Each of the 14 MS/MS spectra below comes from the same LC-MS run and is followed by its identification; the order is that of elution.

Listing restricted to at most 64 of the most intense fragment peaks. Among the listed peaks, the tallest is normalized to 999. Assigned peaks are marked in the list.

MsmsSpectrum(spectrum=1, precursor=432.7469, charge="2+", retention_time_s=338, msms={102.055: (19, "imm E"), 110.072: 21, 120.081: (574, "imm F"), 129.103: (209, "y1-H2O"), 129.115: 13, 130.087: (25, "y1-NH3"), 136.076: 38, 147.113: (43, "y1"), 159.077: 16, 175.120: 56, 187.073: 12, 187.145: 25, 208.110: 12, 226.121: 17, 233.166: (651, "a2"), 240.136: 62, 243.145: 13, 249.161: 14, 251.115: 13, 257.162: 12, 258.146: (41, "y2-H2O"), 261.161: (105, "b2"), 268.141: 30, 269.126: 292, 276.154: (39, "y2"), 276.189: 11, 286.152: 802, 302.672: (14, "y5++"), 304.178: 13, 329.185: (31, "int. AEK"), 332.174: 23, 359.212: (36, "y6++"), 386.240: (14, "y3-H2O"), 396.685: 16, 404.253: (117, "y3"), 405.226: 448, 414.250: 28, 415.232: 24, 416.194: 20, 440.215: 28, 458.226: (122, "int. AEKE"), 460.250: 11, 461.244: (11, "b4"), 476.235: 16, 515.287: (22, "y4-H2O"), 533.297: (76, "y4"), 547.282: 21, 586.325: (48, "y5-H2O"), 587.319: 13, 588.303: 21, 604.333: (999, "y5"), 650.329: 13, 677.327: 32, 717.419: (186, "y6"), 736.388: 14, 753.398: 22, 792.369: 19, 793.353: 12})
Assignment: FIAEKEK
Chance of being right: 0.99
Backbone bonds with an ion: 6 of 6
Taxon: Acididesulfobacillus acetoxydans
Order taken from the database: none

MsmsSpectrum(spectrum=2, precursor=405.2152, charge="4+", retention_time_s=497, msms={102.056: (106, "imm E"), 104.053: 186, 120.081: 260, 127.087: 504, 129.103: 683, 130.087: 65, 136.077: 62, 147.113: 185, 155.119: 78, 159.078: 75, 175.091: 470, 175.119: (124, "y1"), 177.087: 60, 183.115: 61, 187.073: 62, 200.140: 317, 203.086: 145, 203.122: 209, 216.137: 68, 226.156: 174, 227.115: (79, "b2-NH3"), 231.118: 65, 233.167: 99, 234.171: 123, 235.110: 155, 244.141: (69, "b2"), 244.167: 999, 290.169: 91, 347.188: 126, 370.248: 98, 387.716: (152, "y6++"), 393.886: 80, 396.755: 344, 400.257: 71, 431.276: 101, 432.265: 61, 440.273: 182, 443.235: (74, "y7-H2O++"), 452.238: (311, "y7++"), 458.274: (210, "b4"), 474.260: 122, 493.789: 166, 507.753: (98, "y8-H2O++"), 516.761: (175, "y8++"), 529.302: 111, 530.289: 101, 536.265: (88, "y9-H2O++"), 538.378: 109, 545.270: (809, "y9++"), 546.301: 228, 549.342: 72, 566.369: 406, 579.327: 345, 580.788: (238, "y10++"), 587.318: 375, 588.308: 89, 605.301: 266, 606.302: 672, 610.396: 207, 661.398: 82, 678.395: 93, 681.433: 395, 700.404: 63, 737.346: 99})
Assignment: SRLTAGEENERLSR
Chance of being right: 0.99
Backbone bonds with an ion: 7 of 13
Order taken from the database: S1-R2, L3-T4, N9-S13
Likely interfering peptide: KAGIPVPK (2+), giving y1 147.113 | b2 200.140 | y2 244.167 | b4 370.248 | b6 566.369 | y6 610.396 | y7 681.433

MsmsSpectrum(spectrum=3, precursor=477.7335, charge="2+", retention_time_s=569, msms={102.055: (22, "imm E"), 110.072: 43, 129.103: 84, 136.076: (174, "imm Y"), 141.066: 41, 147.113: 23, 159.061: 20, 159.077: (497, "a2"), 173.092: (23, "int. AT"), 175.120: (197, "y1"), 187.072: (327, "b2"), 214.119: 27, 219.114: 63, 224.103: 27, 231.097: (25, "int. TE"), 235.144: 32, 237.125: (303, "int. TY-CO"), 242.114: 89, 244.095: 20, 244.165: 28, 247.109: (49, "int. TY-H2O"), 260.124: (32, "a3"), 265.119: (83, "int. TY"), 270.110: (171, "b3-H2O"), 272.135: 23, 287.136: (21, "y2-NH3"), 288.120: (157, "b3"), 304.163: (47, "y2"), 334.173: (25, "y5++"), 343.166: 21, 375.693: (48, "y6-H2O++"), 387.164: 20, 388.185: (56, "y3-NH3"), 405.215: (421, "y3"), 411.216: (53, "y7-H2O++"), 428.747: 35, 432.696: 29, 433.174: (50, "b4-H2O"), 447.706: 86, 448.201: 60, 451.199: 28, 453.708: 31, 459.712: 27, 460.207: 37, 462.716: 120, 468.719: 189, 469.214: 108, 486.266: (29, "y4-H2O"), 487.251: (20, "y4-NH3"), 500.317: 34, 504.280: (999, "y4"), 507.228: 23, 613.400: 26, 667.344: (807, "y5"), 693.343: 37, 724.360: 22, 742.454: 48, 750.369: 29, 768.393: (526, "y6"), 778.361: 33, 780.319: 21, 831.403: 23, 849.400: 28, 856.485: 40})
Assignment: DATYVTER
Chance of being right: 0.99
Backbone bonds with an ion: 6 of 7
Taxon: Acididesulfobacillus acetoxydans
Order taken from the database: D1-A2

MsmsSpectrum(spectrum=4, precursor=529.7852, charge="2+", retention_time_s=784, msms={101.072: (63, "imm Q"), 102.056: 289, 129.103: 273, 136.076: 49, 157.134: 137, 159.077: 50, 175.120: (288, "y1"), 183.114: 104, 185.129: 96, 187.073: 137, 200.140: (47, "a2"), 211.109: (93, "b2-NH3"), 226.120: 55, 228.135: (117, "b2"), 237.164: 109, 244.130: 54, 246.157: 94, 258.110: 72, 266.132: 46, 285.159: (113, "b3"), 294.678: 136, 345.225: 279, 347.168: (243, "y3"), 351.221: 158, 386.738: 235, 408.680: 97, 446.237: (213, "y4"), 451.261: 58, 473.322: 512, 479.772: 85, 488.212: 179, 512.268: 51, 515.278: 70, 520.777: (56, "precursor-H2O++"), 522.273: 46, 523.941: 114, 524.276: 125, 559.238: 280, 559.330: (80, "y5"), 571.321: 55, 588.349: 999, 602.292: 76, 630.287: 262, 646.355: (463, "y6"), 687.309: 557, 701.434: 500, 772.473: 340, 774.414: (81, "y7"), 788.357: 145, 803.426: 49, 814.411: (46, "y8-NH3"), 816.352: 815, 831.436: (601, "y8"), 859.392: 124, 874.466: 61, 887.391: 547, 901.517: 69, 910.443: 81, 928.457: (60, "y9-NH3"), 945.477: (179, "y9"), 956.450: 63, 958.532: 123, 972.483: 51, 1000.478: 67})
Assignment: LNGQSLVGDR
Chance of being right: 0.99
Backbone bonds with an ion: 8 of 9
Taxon: Acididesulfobacillus acetoxydans
Order taken from the database: G8-D9
Likely interfering peptide: TRDDAAGEALDKVAR (3+), giving y2 246.157 | y3 345.225 | y4 473.322 | b4 488.212 | y5 588.349 | b6 630.287 | b7 687.309 | y6 701.434 | y7 772.473 | b8 816.352 | b9 887.391 | y8 901.517 | y9 958.532 | b10 1000.478

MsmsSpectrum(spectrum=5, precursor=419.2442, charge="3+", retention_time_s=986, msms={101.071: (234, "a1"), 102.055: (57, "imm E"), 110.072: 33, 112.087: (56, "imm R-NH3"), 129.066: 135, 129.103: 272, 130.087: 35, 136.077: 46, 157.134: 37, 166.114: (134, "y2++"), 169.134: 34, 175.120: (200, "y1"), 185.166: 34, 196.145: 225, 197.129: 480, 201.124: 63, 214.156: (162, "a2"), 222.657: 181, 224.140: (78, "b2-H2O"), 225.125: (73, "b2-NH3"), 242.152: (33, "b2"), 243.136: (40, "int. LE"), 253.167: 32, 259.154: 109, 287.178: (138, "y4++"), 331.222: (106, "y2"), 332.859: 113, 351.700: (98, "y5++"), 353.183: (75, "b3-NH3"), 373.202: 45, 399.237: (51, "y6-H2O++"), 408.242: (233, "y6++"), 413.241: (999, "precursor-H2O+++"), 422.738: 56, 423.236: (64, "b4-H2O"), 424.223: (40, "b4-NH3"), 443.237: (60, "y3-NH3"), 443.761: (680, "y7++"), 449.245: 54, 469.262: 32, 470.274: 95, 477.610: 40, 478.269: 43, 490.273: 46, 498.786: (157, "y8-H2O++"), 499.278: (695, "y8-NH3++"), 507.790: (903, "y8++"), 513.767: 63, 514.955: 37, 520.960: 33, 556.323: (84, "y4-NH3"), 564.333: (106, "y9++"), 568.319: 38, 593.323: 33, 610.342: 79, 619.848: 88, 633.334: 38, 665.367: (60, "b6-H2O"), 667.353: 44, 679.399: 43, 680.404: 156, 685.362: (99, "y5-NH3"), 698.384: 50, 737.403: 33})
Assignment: QIQALELERR
Chance of being right: 0.99
Backbone bonds with an ion: 8 of 9
Taxon: Acididesulfobacillus acetoxydans
Order taken from the database: L7-E8

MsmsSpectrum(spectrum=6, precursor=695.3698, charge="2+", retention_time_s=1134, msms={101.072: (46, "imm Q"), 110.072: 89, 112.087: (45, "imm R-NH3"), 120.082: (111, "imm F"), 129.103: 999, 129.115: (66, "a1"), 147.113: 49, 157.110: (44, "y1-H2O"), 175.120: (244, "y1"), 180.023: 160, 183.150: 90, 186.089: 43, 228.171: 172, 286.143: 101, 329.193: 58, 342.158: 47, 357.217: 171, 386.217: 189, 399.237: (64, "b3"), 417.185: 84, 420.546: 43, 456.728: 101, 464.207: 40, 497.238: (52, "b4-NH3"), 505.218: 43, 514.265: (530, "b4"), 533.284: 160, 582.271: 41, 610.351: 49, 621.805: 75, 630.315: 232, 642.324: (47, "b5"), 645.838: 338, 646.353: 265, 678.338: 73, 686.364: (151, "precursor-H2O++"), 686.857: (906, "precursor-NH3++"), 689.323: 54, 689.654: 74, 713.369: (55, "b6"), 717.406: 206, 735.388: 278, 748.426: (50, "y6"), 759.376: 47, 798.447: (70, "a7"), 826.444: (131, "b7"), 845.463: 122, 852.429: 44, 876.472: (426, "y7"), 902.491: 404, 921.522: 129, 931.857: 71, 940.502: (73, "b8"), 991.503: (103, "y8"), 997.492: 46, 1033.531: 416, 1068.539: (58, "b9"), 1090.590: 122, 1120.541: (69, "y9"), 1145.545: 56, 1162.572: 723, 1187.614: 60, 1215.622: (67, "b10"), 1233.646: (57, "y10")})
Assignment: RLEDQALNQFR
Chance of being right: 0.99
Backbone bonds with an ion: 10 of 10
Taxon: Acididesulfobacillus acetoxydans
Order taken from the database: none
Likely interfering peptide: VKEMGQALFGPGR (2+), giving b2 228.171 | y3 329.193 | b3 357.217 | y4 386.217 | y5 533.284 | y7 717.406 | y8 845.463 | y9 902.491 | y10 1033.531 | y11 1162.572

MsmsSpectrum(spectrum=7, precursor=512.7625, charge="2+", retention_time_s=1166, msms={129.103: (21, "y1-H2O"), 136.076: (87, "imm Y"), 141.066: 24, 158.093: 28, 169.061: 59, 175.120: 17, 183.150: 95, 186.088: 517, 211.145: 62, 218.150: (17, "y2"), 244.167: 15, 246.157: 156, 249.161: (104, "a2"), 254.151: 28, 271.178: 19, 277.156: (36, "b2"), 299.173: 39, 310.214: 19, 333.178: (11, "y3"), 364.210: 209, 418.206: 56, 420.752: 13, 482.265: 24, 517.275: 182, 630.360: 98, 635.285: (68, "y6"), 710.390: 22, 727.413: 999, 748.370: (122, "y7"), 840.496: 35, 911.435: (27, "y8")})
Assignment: LYLGNMDAK
Chance of being right: 0.90
Backbone bonds with an ion: 5 of 8
Taxon: Acididesulfobacillus acetoxydans
Order taken from the database: G4-M6, A8-K9
Likely interfering peptide: ANIPIVGDAR (2+), giving y1 175.120 | b2 186.088 | y2 246.157 | b3 299.173 | y4 418.206 | y5 517.275 | y6 630.360 | y7 727.413 | y8 840.496

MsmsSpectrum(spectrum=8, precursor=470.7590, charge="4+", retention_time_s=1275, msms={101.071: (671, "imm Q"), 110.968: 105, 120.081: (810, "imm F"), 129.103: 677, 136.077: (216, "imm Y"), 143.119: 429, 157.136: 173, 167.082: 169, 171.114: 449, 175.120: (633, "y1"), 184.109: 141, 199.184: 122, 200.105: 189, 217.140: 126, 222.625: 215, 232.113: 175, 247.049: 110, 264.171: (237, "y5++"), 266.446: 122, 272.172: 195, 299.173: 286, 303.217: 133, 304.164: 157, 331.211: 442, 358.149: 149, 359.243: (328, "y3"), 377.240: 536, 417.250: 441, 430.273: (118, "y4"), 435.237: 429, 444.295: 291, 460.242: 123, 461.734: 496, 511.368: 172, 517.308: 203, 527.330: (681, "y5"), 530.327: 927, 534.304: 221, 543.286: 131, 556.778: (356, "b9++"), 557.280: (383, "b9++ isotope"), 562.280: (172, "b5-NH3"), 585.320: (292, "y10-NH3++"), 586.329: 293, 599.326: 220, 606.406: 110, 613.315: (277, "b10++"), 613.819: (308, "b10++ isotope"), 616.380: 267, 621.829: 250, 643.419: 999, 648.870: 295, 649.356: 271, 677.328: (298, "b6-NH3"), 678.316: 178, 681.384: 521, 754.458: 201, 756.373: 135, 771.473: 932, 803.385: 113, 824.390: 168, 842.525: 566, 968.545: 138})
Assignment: KSISYDDRFIQPAAIR
Chance of being right: 0.90
Backbone bonds with an ion: 6 of 15
Taxon: Acididesulfobacillus acetoxydans
Order taken from the database: K1-F9, A14-I15

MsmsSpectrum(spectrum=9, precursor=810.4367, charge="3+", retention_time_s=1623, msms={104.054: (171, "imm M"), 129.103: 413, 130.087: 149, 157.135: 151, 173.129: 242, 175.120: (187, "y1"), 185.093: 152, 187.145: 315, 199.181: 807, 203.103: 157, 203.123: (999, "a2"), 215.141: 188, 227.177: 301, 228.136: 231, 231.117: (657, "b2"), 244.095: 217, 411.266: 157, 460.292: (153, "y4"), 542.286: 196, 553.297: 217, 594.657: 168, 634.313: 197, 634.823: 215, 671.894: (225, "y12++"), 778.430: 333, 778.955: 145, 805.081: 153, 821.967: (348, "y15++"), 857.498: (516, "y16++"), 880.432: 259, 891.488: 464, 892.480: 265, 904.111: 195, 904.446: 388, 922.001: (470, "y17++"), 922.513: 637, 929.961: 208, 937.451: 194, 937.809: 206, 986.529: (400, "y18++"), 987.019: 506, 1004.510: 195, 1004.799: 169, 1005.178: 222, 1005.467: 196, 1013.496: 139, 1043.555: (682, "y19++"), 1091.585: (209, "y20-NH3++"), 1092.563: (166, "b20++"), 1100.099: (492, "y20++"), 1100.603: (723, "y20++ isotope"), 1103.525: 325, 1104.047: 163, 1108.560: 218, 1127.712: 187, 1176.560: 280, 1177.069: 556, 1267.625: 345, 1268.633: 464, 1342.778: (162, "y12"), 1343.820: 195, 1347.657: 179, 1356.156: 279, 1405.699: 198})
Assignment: MVLNEEASNVSQGQKQLLTIAR
Chance of being right: 0.90
Backbone bonds with an ion: 10 of 21
Taxon: Acididesulfobacillus acetoxydans
Order taken from the database: M1-V2, S8-V10, S11-L18, T19-I20

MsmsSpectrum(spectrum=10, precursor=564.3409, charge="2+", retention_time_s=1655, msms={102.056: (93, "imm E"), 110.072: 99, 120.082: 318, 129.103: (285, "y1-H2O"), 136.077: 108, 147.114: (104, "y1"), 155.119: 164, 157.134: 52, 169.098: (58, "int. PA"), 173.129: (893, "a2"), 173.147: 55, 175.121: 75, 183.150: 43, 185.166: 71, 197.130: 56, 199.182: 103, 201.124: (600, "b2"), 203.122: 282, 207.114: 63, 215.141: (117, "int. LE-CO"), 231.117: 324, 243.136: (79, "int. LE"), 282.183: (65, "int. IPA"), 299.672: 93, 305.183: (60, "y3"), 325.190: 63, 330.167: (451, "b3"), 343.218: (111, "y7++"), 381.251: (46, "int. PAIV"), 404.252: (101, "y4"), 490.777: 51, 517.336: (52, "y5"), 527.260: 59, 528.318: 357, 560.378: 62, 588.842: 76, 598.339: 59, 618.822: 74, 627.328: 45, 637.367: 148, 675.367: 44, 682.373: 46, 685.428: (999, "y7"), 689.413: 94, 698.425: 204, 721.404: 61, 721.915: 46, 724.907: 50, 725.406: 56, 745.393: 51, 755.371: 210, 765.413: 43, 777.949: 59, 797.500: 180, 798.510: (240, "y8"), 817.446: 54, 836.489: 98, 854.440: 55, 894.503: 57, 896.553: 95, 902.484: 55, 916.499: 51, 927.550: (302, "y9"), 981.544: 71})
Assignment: SLEIPAIVGTK
Chance of being right: 0.99
Backbone bonds with an ion: 7 of 10
Taxon: Acididesulfobacillus acetoxydans
Order taken from the database: S1-L2, P5-A6, G9-T10

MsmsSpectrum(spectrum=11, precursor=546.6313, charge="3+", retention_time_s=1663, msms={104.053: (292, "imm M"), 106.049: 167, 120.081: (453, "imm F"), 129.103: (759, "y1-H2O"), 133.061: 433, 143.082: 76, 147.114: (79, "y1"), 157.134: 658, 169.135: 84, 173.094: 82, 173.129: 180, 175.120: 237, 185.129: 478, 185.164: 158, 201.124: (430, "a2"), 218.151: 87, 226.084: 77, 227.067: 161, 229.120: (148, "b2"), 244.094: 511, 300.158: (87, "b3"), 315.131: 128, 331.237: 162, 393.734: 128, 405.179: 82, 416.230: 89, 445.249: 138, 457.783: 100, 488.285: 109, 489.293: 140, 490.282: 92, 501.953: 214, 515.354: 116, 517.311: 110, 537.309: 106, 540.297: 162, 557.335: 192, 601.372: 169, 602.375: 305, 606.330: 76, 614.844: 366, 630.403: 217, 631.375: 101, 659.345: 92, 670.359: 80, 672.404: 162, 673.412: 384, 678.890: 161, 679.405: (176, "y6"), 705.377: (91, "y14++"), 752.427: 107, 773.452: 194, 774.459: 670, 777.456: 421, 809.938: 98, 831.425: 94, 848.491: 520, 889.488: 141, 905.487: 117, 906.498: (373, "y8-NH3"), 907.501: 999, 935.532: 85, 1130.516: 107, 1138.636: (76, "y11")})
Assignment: DLAAEGGTMLFVGTKK
Chance of being right: 0.90
Backbone bonds with an ion: 5 of 15
Taxon: Acididesulfobacillus acetoxydans
Order taken from the database: D1-L2, A4-E5, G6-L10, F11-K15

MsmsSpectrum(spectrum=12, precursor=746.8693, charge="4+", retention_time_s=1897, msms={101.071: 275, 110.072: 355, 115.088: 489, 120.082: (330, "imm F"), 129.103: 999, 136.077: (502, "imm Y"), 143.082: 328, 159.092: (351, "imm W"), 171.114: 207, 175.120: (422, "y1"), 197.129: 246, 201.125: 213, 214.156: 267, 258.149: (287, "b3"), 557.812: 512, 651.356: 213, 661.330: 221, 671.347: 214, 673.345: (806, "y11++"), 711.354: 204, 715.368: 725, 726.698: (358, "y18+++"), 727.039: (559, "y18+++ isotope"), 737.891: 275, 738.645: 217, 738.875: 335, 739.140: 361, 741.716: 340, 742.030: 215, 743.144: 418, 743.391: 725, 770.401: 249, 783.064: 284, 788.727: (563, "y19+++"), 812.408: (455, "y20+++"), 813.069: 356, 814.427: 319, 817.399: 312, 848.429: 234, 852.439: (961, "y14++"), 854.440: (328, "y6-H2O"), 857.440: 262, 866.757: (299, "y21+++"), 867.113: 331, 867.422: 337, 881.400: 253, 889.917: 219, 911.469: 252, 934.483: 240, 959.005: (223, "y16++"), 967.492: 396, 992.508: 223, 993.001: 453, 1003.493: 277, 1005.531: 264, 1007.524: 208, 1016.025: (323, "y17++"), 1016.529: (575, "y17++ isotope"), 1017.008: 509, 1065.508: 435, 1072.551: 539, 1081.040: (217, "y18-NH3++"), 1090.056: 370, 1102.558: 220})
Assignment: SGLEYAWFNNVETKPGVGYPREWER
Chance of being right: 0.90
Backbone bonds with an ion: 10 of 24
Taxon: Acididesulfobacillus acetoxydans
Order taken from the database: S1-L3, N10-V11, E12-K14, P15-E24

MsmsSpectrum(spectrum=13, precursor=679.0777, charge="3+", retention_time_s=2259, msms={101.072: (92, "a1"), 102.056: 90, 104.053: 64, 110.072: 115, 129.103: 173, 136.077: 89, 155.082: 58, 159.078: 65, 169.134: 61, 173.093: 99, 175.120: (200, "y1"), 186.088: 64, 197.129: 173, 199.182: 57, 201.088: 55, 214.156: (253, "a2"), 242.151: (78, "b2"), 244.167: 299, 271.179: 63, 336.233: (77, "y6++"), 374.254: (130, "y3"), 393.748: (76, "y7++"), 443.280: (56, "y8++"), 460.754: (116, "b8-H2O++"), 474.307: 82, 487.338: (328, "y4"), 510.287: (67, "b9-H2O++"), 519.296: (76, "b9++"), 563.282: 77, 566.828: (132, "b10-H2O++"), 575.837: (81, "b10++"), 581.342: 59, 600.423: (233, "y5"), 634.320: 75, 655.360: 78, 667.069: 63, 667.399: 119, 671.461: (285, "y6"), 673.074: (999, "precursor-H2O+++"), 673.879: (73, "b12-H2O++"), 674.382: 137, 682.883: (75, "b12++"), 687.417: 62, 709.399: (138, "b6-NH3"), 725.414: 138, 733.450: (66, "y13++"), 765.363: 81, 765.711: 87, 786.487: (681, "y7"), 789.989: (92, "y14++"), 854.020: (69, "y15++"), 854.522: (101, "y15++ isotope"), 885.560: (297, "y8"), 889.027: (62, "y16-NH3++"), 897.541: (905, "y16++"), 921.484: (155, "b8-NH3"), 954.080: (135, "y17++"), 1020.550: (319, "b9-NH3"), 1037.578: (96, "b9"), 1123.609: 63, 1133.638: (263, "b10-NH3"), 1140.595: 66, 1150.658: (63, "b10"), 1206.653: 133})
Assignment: QLSQLRPDVLVDAILAKR
Chance of being right: 0.99
Backbone bonds with an ion: 13 of 17
Taxon: Acididesulfobacillus acetoxydans
Order taken from the database: R6-V9, A16-K17

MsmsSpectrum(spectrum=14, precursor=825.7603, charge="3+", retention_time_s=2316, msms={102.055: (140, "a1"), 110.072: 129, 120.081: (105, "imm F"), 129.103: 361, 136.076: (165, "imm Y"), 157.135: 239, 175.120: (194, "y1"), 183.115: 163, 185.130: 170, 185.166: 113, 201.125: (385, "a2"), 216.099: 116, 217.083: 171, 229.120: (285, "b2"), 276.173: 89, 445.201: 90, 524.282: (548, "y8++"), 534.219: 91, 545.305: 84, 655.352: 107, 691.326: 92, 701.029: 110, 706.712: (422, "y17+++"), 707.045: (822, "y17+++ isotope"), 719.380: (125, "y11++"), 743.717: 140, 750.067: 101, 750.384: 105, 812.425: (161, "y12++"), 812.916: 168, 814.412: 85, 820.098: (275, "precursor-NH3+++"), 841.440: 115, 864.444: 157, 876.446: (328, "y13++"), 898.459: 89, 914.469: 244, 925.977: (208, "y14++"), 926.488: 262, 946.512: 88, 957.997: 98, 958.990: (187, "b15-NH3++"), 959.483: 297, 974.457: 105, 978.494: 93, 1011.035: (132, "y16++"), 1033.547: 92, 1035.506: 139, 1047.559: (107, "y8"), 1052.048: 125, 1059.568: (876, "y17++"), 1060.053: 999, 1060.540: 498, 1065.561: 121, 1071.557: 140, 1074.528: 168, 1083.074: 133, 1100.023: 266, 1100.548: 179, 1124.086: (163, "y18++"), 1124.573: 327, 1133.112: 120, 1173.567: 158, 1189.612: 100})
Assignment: EVEPGLVQWFKDYRWPGNVR
Chance of being right: 0.90
Backbone bonds with an ion: 9 of 19
Taxon: Acididesulfobacillus acetoxydans
Order taken from the database: E1-V2, G5-L6, F10-D12, Y13-V19

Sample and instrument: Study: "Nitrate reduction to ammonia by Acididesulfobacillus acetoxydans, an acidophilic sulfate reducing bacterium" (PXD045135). In terms of species, the sample is from Acididesulfobacillus acetoxydans. Recorded for this sample: strain: DSM 29876; material: cells; medium: anoxic basal medium with glycerol and yeast extract; time: mid-exponential phase; treatment: nitrate as electron acceptor (20 mM nitrate). Proteins were proteolysed with trypsin. Acquisition: HCD on Orbitrap Exploris 480.